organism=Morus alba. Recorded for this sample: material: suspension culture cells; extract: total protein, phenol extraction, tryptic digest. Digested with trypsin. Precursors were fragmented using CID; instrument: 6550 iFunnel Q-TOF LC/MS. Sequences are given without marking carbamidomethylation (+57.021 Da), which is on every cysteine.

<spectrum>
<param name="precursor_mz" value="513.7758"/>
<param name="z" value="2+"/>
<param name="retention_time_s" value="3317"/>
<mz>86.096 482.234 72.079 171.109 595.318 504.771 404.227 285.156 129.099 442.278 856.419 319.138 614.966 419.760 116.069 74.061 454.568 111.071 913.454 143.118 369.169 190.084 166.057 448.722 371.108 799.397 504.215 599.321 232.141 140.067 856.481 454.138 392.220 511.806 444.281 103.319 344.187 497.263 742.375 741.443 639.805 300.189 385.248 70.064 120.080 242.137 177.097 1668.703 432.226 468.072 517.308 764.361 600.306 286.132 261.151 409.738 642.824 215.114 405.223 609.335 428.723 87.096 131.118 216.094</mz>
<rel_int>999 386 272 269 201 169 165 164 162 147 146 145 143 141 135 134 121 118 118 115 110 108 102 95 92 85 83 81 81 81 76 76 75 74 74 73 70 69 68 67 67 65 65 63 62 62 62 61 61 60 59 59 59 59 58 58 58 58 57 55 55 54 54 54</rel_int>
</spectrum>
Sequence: LGGGFLSYGR (prob. 0.99)
Error: +7.4 ppm
Protein match: GDSL esterase/lipase (L484_027679, W9RCN6)
Neutral mass: 1025.537 Da
Order not fixed by the main ion series: S7-Y8, G9-R10
Peak identities: Imm-L/I (86.096), y4 (482.234), y5 (595.318), p-H2O++ (504.771), a5 (404.227), b4 (285.156), y8 (856.419), GGGF internal (319.138), y9 (913.454), a2 (143.118), y9-NH3++ (448.722), y7 (799.397), y2 (232.141), y6 (742.375), Imm-F (120.080), b5 (432.226), y2-NH3 (215.114), y8++ (428.723)